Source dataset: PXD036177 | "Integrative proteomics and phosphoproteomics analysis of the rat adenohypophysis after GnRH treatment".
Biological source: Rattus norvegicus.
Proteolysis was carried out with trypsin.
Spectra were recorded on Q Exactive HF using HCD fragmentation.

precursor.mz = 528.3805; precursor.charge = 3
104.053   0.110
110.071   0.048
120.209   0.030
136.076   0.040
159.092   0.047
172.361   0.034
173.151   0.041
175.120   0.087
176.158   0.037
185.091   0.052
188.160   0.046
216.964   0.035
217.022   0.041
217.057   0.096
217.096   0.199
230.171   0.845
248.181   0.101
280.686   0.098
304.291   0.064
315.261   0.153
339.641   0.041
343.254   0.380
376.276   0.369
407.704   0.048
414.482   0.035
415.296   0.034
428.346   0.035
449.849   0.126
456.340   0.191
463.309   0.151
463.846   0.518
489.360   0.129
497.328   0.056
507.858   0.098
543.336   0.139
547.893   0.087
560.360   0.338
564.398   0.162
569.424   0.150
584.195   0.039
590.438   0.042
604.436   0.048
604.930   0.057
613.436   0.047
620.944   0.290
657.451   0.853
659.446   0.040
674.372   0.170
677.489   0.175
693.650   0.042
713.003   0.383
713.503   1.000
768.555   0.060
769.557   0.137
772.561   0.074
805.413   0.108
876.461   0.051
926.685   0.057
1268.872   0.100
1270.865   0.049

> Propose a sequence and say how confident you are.
(tmt)-LILK(tmt)PAIK(tmt) - high, 99%

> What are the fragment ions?
230.171: whole tag | 315.261: a1 | 343.254: b1 | 376.276: y1 | 428.346: a2 | 456.340: b2 | 463.846: b4²⁺ | 489.360: y2 | 507.858: y5²⁺ | 547.893: b6²⁺ | 564.398: y6²⁺ | 569.424: b3 | 604.436: b7²⁺ | 620.944: y7²⁺ | 657.451: y4 | 926.685: b4
Likely interfering peptide: (tmt)-ALEMMAGQTTDAVPSK(tmt)/4 at m/z 527.79, with 463.309: y2 | 543.336: b3 | 560.360: y3 | 674.372: b4 | 805.413: b5